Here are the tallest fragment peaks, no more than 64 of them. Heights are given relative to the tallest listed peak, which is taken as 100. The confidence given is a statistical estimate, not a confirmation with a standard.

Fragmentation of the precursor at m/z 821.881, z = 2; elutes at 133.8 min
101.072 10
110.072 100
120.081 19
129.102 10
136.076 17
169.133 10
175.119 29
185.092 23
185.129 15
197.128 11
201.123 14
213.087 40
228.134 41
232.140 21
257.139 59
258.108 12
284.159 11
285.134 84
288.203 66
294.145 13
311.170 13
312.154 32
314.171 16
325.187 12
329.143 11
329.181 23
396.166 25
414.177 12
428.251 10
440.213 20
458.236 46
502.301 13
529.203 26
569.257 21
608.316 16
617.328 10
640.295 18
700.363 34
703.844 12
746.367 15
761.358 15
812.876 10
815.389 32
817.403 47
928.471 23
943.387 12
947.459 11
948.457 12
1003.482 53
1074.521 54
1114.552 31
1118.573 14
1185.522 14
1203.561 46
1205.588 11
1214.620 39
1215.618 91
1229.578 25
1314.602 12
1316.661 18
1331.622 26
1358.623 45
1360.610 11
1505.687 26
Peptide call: HFEDWIDLEPEGR, firm, 99%
Modified residues: none; Calculated mass: 1641.7423 Da; Matched intensity: 40%; Source protein: Protein kinase C epsilon type (PRKCE, Q02156); Organism: Homo sapiens; Order not shown by the fragments: L8-E9, P10-E11
Peak annotations: 110.07 = Imm-H, 120.08 = Imm-F, 175.12 = y1, 232.14 = y2, 257.14 = a2, 285.13 = b2, 396.17 = b3-H2O, 414.18 = b3, 458.24 = y4, 529.20 = b4, 700.36 = y6, 812.88 = p-H2O++, 815.39 = y7, 928.47 = y8, 943.39 = b7, 1114.55 = y9, 1185.52 = b9, 1229.58 = y10, 1358.62 = y11, 1505.69 = y12

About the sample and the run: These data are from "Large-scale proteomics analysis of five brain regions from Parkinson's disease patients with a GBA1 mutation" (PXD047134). Origin (species): Homo sapiens. Sample conditions: material: brain tissue; clinical group: idiopathic Parkinson's disease. Protease used: trypsin. Setup: Q Exactive HF, HCD.